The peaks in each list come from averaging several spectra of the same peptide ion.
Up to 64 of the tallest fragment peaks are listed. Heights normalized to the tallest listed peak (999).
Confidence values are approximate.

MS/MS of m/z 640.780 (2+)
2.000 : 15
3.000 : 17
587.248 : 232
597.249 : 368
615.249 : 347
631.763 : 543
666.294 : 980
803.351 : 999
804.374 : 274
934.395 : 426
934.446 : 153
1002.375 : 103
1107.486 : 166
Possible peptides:
  SSATMHGSSSSNK	90%
Explained intensity: 86% | Bond coverage: 4 of 12 | Residues the ladder does not order: S2-T4, G7-K13
What each peak is:
- y8+, 803.351
- y7+, 666.294
- precursor-H2O++, 631.763
- y9+, 934.395
- y12++, 597.249
- b6+, 615.249
- a6+, 587.248
- b11-H2O+, 1002.375

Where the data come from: The origin of the sample is Zea mays. Fragmentation was carried out by CID.